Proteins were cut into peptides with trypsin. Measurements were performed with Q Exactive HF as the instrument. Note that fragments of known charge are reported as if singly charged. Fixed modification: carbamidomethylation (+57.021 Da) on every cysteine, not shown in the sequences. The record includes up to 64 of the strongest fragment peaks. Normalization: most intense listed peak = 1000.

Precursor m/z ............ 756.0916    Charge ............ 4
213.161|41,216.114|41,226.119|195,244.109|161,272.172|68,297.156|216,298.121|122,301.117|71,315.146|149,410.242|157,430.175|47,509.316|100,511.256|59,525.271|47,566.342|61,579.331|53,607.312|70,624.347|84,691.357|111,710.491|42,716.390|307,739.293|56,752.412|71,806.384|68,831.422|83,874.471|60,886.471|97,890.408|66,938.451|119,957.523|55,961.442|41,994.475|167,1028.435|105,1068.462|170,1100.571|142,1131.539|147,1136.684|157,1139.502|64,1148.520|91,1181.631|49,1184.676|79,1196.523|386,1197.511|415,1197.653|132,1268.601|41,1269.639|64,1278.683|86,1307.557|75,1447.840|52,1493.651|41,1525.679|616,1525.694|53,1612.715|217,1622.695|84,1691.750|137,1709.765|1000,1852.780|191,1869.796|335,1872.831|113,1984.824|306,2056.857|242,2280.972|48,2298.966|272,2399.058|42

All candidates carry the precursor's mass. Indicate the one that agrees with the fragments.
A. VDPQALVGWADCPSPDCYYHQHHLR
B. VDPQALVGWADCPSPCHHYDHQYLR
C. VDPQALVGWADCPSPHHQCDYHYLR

Answer: B

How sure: 99%
Peaks accounted for: {"1709.765": "y13+", "1525.679": "y11+", "1869.796": "y14+", "716.390": "y5+", "1984.824": "y15+", "2298.966": "y18+", "1612.715": "y12+", "297.156": "int(PQA)", "226.119": "int(PQ)", "1852.780": "y14-NH3+", "994.475": "y7+", "244.109": "int(GW)", "410.242": "int(PQAL)", "315.146": "int(GWA)", "1131.539": "y8+", "1691.750": "y13-H2O+", "1872.831": "b17-H2O+", "1028.435": "y16++", "624.347": "b6+", "831.422": "y6+", "607.312": "b6-NH3+", "511.256": "b5+", "579.331": "y4+", "2280.972": "y18-H2O+", "430.175": "int(GWAD)", "1268.601": "y9+", "213.161": "int(LV)", "216.114": "int(GW-CO)"}